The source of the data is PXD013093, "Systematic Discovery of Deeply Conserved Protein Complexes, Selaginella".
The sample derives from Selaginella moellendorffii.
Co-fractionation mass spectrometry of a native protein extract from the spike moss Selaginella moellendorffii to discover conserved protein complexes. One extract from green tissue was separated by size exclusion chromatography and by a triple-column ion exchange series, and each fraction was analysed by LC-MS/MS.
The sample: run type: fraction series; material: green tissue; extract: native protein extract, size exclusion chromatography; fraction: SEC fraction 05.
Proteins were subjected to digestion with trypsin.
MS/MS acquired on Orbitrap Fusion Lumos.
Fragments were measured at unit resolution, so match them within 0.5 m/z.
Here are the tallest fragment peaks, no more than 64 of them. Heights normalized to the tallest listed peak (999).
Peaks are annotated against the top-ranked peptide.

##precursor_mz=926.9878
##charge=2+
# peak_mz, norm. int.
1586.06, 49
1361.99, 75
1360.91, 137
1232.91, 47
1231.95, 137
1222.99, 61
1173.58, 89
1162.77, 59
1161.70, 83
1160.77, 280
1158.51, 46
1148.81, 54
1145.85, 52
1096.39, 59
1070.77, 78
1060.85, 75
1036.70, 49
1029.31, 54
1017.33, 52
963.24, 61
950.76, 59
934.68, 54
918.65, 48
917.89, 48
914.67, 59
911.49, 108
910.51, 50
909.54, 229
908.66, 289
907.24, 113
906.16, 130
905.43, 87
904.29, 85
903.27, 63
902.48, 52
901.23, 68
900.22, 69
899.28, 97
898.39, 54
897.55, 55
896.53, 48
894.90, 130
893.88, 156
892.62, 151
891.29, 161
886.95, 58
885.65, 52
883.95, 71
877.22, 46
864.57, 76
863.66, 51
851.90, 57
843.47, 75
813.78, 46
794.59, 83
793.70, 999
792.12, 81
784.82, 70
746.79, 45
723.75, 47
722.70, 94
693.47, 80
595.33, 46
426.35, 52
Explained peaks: y16++ (793.70); y12 (1160.77); y13 (1231.95); y14 (1360.91); y12 iso1 (1161.70); b7 (693.47); y14 iso1 (1361.99); y10 (950.76); b12-NH3 (1145.85); b9-H2O (885.65); y9 (863.66); y16 (1586.06); y13 iso1 (1232.91)
Proposed sequence: APVPQEAPISATVADATSK
Probability correct: 0.99
PTMs: none
Calculated mass: 1851.9578 Da
Error: +1.7 ppm
Intensity explained: 34%
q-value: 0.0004
Measured neutral mass: 1851.961 Da
Stretches of unproven order: A1-V3, P4-Q5, P8-I9, A11-K19